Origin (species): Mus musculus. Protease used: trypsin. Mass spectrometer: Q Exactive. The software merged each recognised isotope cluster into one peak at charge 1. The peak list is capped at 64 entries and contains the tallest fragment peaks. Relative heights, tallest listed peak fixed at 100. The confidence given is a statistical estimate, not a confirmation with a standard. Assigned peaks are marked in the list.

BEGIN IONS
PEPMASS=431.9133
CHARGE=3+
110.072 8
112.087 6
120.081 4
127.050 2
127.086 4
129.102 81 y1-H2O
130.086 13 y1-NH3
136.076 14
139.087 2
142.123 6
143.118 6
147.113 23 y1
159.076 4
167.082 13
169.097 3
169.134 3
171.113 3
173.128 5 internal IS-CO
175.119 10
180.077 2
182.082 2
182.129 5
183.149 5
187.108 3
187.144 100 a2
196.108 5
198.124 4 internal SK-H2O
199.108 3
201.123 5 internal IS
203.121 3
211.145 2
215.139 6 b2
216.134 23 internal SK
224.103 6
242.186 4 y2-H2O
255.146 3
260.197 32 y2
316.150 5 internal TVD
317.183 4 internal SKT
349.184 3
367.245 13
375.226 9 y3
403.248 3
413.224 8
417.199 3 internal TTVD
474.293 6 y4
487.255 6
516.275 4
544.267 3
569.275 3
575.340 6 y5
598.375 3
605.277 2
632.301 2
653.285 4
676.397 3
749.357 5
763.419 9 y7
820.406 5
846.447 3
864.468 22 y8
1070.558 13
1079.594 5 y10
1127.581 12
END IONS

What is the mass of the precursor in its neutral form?
Computed: 1292.718 Da. Method: (m/z − 1.00728) × 3.

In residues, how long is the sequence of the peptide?
12 residues in total.

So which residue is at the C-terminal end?
Lysine, written K.

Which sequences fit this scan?
TISKTSTTVDLK
P(correct): 0.99

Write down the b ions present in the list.
b2.

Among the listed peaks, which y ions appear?
y1, y2, y3, y4, y5, y7, y8 and y10.